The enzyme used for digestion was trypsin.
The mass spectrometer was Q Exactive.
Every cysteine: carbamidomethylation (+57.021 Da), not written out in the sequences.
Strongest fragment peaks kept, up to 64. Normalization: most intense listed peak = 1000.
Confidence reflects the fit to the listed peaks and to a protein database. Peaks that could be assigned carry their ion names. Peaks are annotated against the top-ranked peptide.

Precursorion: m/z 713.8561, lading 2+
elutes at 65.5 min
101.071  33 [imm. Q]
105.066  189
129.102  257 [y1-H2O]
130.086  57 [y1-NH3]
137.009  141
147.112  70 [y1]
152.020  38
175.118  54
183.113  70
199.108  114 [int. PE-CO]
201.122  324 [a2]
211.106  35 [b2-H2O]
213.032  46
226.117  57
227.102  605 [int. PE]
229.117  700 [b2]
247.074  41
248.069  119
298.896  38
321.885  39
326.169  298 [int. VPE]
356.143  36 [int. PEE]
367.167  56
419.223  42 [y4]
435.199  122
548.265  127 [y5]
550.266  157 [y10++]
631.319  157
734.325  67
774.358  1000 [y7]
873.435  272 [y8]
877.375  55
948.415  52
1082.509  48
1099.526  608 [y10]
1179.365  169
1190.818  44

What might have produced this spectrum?
EVVPEVPEEQGSK
Certainty: 0.99